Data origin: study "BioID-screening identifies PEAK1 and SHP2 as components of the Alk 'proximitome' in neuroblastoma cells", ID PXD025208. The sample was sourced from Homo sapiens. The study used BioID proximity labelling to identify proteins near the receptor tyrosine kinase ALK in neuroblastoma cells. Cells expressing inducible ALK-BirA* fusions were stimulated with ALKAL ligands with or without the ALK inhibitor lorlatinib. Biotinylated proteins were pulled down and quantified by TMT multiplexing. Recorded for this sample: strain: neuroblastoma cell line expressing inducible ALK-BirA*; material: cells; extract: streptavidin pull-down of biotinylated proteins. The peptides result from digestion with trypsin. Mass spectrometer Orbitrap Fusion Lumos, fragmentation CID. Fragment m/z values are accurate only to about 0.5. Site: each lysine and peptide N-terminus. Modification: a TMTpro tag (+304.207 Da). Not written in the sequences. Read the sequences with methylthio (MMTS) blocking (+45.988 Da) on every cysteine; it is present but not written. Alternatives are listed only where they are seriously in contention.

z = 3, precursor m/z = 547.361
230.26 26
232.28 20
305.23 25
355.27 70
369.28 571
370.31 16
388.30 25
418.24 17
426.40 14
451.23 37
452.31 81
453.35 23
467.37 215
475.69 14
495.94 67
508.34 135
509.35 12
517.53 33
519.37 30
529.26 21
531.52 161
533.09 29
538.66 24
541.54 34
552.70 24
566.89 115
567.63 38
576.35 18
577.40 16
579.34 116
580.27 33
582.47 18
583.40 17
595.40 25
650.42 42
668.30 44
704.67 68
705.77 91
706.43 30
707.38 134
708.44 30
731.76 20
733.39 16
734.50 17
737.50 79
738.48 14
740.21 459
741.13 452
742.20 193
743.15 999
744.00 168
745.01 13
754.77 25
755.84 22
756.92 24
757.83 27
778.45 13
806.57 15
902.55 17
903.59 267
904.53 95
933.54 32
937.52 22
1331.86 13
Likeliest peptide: KVPGAQK (confidence 50%); or KPVGAQK (confidence 40%)
Two adjacent residues could be the other way round.
Assigned peaks under the best match: y1 451.23 | y2 579.34 | y3 650.42 | y4 707.38 | y6 903.59 | y6++ 452.31 | b1 737.50 | b1++ 369.28 | b3 933.54 | b3++ 467.37 | b4++ 495.94 | b5++ 531.52 | b6++ 595.40 | p-H2O+++ 541.54 | y2 iso1 580.27 | y4 iso1 708.44 | b1 iso1 738.48 | y6 iso1 904.53